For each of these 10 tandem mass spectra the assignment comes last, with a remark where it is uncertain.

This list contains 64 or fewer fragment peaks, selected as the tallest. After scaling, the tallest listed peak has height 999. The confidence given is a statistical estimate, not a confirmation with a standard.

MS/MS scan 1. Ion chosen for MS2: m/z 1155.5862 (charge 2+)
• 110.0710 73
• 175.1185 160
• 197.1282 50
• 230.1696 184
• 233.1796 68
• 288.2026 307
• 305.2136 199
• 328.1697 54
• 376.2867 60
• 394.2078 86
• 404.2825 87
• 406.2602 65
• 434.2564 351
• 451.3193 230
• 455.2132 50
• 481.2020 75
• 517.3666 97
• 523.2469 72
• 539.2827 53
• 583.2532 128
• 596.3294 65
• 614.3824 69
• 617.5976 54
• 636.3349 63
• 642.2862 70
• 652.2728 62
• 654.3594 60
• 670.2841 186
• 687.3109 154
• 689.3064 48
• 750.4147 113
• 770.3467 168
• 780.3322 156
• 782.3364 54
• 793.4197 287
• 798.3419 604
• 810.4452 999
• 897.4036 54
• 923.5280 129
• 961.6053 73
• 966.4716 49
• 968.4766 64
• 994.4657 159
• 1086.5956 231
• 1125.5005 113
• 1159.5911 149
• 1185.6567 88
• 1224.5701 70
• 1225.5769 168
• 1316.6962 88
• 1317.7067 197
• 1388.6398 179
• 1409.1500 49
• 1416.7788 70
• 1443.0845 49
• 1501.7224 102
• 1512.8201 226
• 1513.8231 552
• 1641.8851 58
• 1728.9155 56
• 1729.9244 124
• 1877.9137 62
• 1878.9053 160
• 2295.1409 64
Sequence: [+304.2071]-EC[+45.9877]SQPVMVYIPPQAELR
Probability correct: 0.90
Lower-ranked matches: none
Peak annotations:
y_1	175.1185
internal PV	197.1282
y_2	288.2026
cleaved tag	305.2136
internal PVM	328.1697
internal PPQA	394.2078
a_1	406.2602
b_1	434.2564
internal PPQAE	523.2469
internal PQAEL	539.2827
b_2	583.2532
internal PPQAEL	636.3349
a_3	642.2862
b_3-H2O	652.2728
b_3	670.2841
a_4	770.3467
b_4-H2O	780.3322
y_7-NH3	793.4197
b_4	798.3419
y_7	810.4452
y_8	923.5280
a_6	966.4716
b_6	994.4657
y_9	1086.5956
b_7	1125.5005
y_10	1185.6567
b_8	1224.5701
y_11	1316.6962
y_13	1512.8201

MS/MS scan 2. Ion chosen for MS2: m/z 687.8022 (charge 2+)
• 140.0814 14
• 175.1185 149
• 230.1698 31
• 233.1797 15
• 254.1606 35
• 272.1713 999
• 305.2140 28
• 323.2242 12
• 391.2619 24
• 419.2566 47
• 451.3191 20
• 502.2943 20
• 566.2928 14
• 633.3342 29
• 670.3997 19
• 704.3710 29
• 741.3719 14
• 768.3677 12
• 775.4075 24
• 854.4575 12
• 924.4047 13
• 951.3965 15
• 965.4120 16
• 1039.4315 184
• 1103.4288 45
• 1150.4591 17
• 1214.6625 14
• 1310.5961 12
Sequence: [+304.2071]-NM[+15.9949]MAAC[+45.9877]DPR
Probability correct: 0.85
Lower-ranked matches: other, probability 0.15
Peak annotations:
y_1	175.1185
y_2-H2O	254.1606
y_2	272.1713
cleaved tag	305.2140
a_1	391.2619
b_1	419.2566
b_2-CH4SO	502.2943
b_2	566.2928
b_3-CH4SO	633.3342
b_4-CH4SO	704.3710
b_4	768.3677
b_5-CH4SO	775.4075
b_6-CH4SO	924.4047
b_7-CH4SO	1039.4315
b_7	1103.4288

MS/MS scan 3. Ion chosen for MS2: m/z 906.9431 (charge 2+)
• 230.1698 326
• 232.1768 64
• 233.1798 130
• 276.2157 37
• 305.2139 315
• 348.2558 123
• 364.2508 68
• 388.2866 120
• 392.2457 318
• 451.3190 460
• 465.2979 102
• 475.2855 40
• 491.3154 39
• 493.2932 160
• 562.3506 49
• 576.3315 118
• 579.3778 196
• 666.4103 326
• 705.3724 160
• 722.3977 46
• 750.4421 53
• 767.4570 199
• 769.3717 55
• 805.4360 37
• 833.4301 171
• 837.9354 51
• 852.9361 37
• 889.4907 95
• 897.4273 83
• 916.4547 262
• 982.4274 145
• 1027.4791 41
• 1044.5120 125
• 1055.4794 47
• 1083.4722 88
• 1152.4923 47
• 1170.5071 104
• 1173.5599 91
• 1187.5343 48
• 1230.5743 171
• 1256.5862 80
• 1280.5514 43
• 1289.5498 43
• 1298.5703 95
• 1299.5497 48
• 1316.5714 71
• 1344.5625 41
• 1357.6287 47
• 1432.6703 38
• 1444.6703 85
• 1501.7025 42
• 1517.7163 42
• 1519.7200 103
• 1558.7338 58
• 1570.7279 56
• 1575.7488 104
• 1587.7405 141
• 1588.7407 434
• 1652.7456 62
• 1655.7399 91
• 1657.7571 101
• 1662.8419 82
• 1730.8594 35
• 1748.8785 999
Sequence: [+304.2071]-STM[+15.9949]EQC[+45.9877]TSQK[+304.2071]
Probability correct: 0.90
Lower-ranked matches: none
Peak annotations:
cleaved tag	305.2139
a_1	364.2508
b_1	392.2457
y_1	451.3190
a_2	465.2979
b_2-H2O	475.2855
b_2	493.2932
y_2-NH3	562.3506
b_3-CH4SO	576.3315
y_2	579.3778
y_3	666.4103
b_4-CH4SO	705.3724
y_4	767.4570
b_4	769.3717
b_5-CH4SO	833.4301
b_5	897.4273
y_5	916.4547
b_6-CH4SO	982.4274
y_6-NH3	1027.4791
y_6	1044.5120
b_7-CH4SO	1083.4722
b_8-CH4SO	1170.5071
y_7	1173.5599
y_8-CH4SO	1256.5862
b_9-CH4SO	1298.5703
b_9-H2O	1344.5625

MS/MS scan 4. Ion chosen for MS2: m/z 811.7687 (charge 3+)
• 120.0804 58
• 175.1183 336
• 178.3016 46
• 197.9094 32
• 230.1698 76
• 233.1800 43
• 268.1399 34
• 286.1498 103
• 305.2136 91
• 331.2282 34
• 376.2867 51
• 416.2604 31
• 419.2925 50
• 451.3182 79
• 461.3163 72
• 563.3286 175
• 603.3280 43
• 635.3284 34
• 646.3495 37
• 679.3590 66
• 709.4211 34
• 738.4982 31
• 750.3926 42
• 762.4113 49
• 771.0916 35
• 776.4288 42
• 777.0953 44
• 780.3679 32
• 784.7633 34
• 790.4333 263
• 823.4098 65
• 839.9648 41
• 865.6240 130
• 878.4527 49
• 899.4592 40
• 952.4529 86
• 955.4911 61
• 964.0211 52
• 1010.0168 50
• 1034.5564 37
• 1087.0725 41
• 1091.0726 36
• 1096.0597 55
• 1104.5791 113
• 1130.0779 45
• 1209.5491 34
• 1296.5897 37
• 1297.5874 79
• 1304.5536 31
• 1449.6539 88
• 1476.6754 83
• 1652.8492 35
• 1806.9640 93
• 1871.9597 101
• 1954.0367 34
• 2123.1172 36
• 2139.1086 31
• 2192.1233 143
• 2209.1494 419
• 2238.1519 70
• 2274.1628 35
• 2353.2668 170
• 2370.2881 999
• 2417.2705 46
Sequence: (+304.21)-RK(+304.21)PM(+15.99)SQEEMEFIQR
Probability correct: 0.99
Lower-ranked matches: none
Peak annotations:
immonium F	120.0804
y_1	175.1183
y_2-NH3	286.1498
cleaved tag	305.2136
y_3	416.2604
b_1	461.3163
y_4	563.3286
prec-CH4SO+++	790.4333
y_6	823.4098
a_2	865.6240
y_7	952.4529
b_13++	1130.0779
y_9	1209.5491
y_10	1296.5897
y_12-CH4SO	1476.6754
b_10-CH4SO	1806.9640
b_11-CH4SO	1954.0367

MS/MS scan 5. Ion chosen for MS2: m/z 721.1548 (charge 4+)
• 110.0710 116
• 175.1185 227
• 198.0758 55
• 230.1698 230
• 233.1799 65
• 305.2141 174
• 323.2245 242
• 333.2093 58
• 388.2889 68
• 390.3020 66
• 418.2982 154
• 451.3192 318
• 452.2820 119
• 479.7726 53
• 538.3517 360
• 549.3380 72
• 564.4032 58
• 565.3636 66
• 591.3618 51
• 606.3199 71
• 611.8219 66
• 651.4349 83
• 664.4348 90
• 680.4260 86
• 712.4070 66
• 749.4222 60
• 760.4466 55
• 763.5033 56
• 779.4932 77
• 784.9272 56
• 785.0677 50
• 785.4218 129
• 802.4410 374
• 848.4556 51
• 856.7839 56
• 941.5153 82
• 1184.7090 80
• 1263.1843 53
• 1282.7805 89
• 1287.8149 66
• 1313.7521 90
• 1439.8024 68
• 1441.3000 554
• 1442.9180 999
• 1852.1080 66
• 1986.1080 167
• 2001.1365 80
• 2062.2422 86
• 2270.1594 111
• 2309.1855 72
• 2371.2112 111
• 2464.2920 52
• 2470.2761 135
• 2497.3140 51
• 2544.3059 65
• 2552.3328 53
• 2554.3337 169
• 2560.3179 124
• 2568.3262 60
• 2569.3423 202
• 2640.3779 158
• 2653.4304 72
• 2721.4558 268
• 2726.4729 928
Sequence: (+304.21)-IMAEK(+304.21)EEEELLRPVTTTQR
Probability correct: 0.99
Lower-ranked matches: none
Peak annotations:
y_1	175.1185
cleaved tag	305.2141
a_1	390.3020
b_1	418.2982
y_8++	479.7726
b_2	549.3380
b_5++	591.3618
y_5	606.3199
b_4	749.4222
b_8++	784.9272
y_7	802.4410
y_8-NH3	941.5153
y_10	1184.7090
y_11	1313.7521
b_7	1439.8024
prec++	1441.3000
y_18	2464.2920

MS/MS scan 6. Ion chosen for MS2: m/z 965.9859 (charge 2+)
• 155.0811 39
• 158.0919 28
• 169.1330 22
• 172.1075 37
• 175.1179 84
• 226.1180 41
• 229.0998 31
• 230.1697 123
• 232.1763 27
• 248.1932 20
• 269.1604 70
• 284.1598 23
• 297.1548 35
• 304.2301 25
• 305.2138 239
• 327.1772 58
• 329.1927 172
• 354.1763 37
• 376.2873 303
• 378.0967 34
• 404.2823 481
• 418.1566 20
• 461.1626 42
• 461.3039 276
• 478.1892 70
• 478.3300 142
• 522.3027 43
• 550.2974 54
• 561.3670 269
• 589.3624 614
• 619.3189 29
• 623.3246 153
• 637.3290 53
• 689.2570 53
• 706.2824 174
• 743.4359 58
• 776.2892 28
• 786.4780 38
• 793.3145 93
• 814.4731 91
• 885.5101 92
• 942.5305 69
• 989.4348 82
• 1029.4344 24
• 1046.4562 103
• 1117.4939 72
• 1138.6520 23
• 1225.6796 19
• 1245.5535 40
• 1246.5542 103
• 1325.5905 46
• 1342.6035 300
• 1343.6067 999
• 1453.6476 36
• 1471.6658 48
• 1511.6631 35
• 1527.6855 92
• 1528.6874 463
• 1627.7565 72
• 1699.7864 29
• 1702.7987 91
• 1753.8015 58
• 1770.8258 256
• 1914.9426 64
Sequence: [+304.2071]-VGQPGAAGPVSPMC[+45.9877]PGR
Probability correct: 0.90
Lower-ranked matches: none
Peak annotations:
internal PG	155.0811
y_1-NH3	158.0919
y_1	175.1179
internal QP	226.1180
internal PM	229.0998
internal PVS	284.1598
internal PGAA	297.1548
cleaved tag	305.2138
y_3	329.1927
internal QPGA	354.1763
a_1	376.2873
internal PMC[+45.9877]	378.0967
b_1	404.2823
y_4-NH3	461.1626
b_2	461.3039
y_4	478.1892
a_3	561.3670
b_3	589.3624
y_6-NH3	689.2570
y_6	706.2824
b_5	743.4359
y_7-NH3	776.2892
a_6	786.4780
y_7	793.3145
b_6	814.4731
b_7	885.5101
b_8	942.5305
y_9	989.4348
y_10-NH3	1029.4344
y_10	1046.4562
y_11	1117.4939
b_10	1138.6520
b_11	1225.6796
y_13	1245.5535
y_14	1342.6035
y_15-NH3	1453.6476
y_16	1527.6855

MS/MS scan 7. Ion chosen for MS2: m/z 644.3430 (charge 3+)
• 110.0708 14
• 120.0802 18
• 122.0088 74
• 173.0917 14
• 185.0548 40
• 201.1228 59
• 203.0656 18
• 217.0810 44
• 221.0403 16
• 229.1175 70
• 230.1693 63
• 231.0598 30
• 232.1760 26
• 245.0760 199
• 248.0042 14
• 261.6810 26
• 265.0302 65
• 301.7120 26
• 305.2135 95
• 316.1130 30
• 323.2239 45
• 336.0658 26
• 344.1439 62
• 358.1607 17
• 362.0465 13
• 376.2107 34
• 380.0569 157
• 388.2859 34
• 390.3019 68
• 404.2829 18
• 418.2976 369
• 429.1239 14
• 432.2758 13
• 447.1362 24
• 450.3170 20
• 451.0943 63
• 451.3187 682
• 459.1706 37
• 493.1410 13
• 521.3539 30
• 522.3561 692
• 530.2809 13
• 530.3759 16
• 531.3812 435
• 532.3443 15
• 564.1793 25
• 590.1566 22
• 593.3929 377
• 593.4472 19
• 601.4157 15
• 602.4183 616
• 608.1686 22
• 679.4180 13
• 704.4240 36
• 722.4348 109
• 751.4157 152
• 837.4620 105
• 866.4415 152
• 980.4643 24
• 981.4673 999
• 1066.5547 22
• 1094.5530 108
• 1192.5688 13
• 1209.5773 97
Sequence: [+304.2071]-ILAC[+45.9877]DDLDEAAK[+304.2071]
Probability correct: 0.90
Lower-ranked matches: none
Peak annotations:
internal DL-CO	201.1228
internal DD-CO	203.0656
internal DE-CO	217.0810
internal AC[+45.9877]	221.0403
internal DL	229.1175
internal DD	231.0598
internal DE	245.0760
y_2++	261.6810
internal C[+45.9877]D	265.0302
cleaved tag	305.2135
internal DEA	316.1130
internal AC[+45.9877]D	336.0658
internal DDL	344.1439
internal LDE	358.1607
internal C[+45.9877]DD	380.0569
a_1	390.3019
b_1	418.2976
internal AC[+45.9877]DD	451.0943
y_1	451.3187
internal DDLD	459.1706
internal C[+45.9877]DDL	493.1410
y_2	522.3561
b_2	531.3812
y_3	593.3929
b_3	602.4183
y_4-H2O	704.4240
y_4	722.4348
b_4	751.4157
y_5	837.4620
b_5	866.4415
b_6	981.4673
a_7	1066.5547
b_7	1094.5530
b_8	1209.5773

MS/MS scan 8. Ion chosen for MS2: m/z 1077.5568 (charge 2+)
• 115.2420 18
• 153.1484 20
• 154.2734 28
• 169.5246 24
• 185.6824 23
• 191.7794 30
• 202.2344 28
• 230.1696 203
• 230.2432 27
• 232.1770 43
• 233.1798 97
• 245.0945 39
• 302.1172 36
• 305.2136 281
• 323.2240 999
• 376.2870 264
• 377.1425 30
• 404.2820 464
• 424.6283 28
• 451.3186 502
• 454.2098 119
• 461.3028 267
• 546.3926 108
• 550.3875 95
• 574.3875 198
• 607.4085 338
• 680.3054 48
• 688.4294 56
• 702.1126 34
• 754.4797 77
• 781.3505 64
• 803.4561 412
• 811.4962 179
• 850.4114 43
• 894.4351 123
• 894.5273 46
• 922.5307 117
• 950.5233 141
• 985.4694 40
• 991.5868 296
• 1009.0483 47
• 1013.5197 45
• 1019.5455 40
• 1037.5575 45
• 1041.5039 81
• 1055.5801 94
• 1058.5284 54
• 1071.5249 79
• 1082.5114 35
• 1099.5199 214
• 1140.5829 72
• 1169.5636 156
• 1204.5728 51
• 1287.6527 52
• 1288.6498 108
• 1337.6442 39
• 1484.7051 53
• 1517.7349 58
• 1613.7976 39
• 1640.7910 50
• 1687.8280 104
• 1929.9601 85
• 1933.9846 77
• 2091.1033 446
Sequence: [+304.2071]-VGINDFC[+45.9877]PM[+15.9949]GFGVK[+304.2071]
Probability correct: 0.90
Lower-ranked matches: none
Peak annotations:
internal PM[+15.9949]	245.0945
internal PM[+15.9949]G	302.1172
cleaved tag	305.2136
a_1	376.2870
internal NDF	377.1425
b_1	404.2820
y_1	451.3186
b_2	461.3028
a_3	546.3926
y_2	550.3875
b_3	574.3875
y_3	607.4085
b_4	688.4294
y_4	754.4797
b_5	803.4561
y_5	811.4962
a_6	922.5307
b_6	950.5233
y_7-CH4SO	991.5868
y_7	1055.5801
a_7	1071.5249
b_7	1099.5199
y_8-CH4SO	1140.5829
y_8	1204.5728
y_9-CH4SO	1287.6527

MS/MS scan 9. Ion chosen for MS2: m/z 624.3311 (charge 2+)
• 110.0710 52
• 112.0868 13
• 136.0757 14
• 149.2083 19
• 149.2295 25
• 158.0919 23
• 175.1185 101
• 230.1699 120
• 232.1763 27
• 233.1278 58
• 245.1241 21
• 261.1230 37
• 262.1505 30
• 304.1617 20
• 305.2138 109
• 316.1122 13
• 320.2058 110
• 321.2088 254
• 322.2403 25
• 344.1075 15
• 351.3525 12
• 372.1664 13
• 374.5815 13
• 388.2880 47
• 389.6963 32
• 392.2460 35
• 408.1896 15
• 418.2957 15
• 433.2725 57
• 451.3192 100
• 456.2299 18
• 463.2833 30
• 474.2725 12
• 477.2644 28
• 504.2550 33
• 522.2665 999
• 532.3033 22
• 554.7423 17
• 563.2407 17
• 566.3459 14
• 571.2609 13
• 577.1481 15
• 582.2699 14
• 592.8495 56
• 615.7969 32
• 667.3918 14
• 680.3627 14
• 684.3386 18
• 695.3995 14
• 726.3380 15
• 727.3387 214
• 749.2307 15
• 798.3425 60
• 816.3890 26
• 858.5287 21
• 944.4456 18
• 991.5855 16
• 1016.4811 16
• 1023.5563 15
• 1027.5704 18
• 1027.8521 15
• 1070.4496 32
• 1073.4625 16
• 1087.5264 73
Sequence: not identified

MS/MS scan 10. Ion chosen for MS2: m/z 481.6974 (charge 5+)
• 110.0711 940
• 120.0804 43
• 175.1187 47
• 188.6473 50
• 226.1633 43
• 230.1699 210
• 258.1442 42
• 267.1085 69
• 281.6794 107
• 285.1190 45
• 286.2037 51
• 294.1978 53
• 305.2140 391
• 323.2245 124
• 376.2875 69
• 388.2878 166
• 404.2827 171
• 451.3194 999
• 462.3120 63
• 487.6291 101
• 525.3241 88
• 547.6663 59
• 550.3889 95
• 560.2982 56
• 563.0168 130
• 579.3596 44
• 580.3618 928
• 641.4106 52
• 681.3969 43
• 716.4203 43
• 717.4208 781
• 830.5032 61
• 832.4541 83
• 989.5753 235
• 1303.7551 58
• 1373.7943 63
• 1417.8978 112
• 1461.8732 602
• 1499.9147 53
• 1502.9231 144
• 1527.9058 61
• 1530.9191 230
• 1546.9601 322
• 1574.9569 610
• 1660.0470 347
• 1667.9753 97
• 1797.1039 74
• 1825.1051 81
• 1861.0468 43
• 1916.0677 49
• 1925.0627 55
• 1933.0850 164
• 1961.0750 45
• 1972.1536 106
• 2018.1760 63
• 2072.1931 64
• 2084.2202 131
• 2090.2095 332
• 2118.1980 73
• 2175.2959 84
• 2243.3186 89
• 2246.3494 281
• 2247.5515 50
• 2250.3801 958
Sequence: no reliable match

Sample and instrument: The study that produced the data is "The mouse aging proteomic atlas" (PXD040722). Sample species: Mus musculus. Peptides were generated by digestion with trypsin. For these measurements the instrument was Orbitrap Fusion Lumos.